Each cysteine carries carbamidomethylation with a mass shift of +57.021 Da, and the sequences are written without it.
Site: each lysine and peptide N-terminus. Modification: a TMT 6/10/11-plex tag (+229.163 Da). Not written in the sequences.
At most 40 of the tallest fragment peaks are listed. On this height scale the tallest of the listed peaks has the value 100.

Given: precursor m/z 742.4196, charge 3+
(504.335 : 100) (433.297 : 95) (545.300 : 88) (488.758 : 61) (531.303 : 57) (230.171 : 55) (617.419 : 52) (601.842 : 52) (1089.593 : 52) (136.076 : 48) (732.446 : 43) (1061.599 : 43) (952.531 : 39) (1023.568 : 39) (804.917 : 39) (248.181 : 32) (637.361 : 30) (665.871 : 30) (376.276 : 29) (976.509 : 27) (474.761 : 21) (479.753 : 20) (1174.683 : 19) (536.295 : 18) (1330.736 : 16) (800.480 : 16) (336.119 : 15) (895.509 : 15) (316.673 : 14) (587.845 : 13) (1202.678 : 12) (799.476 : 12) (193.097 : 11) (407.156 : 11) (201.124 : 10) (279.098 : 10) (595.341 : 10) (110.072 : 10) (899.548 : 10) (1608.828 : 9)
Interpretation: MRDAVSSLIAGYDLAGK 0.99
Calculated mass: 2224.2291 Da; Mass error: +3.5 ppm; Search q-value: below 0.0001; Measured neutral mass: 2224.237 Da; Residues the ladder does not order: M1-D3, A4-S7
Fragment ions: 376.276 [y1] | 433.297 [y2] | 504.335 [y3] | 617.419 [y4] | 732.446 [y5] | 895.509 [y6] | 952.531 [y7] | 1023.568 [y8] | 316.673 [b3²⁺] | 976.509 [b7] | 488.758 [b7²⁺] | 1089.593 [b8] | 545.300 [b8²⁺] | 1202.678 [b9] | 601.842 [b9²⁺] | 637.361 [b10²⁺] | 1330.736 [b11] | 665.871 [b11²⁺] | 1608.828 [b13] | 804.917 [b13²⁺] | 479.753 [b7-H2O²⁺] | 536.295 [b8-H2O²⁺] | 1061.599 [a8] | 1174.683 [a9] | 201.124 [int(SL)] | 279.098 [int(YD)] | 336.119 [int(GYD)] | 407.156 [int(AGYD)] | 136.076 [immonium Y] | 230.171 [intact tag]

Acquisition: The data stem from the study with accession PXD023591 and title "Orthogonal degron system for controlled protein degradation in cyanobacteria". The sample was sourced from Synechococcus elongatus PCC 7942 = FACHB-805. The sample: strain: PCC 7942; method: TMT labelling, nanoLC-MS/MS Q Exactive HF-X, HCD DDA; mixed conditions: uninduced, 2 h induced, 4 h induced degron system (3 replicates each). Protein cleavage by trypsin.